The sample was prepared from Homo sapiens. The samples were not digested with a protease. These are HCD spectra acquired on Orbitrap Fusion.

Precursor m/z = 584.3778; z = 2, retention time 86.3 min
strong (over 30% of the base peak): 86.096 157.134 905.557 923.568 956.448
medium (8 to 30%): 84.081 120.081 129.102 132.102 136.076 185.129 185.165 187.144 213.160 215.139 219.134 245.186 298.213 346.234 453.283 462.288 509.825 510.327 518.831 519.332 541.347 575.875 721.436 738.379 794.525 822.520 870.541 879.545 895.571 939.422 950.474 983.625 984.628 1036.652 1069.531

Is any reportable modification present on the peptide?
No, nothing to report.

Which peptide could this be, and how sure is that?
ALLSRPALTLL
Assignment confidence: very high
Competing matches: -

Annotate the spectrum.
y_1 132.10 | y_2 245.19 | y_3 346.23 | y_8 870.54 | y_9 983.63 | b_2 185.13 | b_3 298.21 | b_5 541.35 | b_8 822.52 | b_9 923.57 | b_9 2+ 462.29 | b_10 1036.65 | b_10 2+ 518.83 | b_9-H2O 905.56 | b_9-H2O 2+ 453.28 | b_10-H2O 2+ 509.83 | a_2 157.13 | a_8 794.53 | a_9 895.57 | internal LT-CO 187.14 | internal LT 215.14 | imm L/I 86.10 | b_10-H2O 2+ 13C 510.33 | b_10 2+ 13C 519.33 | y_9 13C 984.63

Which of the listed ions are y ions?
y1, y2, y3, y8 and y9.

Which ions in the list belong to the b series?
b2, b3, b5, b8, b9 and b10.